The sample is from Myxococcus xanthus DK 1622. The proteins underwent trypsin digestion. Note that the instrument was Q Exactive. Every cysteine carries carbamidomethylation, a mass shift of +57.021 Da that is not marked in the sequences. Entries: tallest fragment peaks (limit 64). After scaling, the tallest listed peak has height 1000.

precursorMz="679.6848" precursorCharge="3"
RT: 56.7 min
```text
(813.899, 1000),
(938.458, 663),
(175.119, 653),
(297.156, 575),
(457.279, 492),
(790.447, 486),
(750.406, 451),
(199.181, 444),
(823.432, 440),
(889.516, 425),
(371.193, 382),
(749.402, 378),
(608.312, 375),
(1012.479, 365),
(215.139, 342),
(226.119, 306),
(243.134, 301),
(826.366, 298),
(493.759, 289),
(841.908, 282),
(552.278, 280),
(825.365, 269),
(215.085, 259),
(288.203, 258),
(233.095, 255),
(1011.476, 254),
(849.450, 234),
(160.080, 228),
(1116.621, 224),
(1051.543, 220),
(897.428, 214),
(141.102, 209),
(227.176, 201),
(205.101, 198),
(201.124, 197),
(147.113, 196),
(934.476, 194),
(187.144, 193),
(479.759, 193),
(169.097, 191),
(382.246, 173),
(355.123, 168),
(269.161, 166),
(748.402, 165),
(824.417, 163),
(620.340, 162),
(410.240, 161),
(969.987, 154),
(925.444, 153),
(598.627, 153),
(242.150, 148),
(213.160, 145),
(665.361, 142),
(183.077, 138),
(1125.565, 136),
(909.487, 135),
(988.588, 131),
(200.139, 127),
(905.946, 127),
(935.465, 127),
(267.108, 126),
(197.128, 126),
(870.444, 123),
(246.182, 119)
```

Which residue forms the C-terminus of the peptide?
Arginine, written R.

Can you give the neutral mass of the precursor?
A neutral mass of 2036.033 Da follows from (m/z − 1.00728) × 3.

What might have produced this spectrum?
ILQHELDHLDGTLYVDR
Conf.: 0.99

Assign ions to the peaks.
* 175.119 = y1
* 552.278 = y4
* 665.361 = y5
* 823.432 = y7
* 938.458 = y8
* 1051.543 = y9
* 841.908 = y14^2
* 905.946 = y15^2
* 227.176 = b2
* 849.450 = b7
* 493.759 = b8^2
* 748.402 = y6-H2O
* 897.428 = y15-NH3^2
* 199.181 = a2
Probably co-isolated: IEQVVGLYPNVK [z=2] - y1 147.113, b2 243.134, y2 246.182, b3 371.193, y4 457.279, y5 620.340, y7 790.447, y8 889.516, y9 988.588